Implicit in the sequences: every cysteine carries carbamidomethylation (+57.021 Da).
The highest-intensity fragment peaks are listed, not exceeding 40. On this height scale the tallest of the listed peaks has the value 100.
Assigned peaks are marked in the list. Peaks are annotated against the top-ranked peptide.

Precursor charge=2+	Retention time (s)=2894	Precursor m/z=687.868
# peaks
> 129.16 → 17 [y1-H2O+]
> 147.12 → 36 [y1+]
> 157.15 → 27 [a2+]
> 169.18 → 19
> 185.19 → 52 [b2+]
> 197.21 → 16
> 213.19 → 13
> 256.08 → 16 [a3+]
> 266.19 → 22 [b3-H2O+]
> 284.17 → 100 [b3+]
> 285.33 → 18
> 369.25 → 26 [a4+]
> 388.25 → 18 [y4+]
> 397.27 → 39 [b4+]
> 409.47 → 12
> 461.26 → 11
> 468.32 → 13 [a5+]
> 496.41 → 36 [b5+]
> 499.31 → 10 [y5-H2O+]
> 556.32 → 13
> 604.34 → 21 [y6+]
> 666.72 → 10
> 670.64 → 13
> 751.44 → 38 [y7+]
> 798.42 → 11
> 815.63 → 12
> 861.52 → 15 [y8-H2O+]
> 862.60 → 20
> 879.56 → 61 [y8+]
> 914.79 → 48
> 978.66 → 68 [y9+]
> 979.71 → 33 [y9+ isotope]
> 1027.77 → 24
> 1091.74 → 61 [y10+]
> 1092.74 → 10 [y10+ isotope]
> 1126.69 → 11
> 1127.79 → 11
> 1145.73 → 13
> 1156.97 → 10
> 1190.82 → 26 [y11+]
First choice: SPVIVQM(+15.99)SEGAIK, almost certain
Modified residues: oxidation on M7
Molecular formula: C59H103N15O20S
Calculated mass: 1373.7225 Da
Share of listed intensity explained: 72%
Source protein: Fructose-bisphosphate aldolase (DR_1589, Q9RU07)
Position in protein: 42-54
Taxon: Deinococcus radiodurans
Observed mass: 1373.721 Da
Stretches of unproven order: S1-P2, S8-E9, G10-I12

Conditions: Proteins were proteolysed with trypsin. Fragmentation by HCD. Fragment tolerance: 0.5 m/z.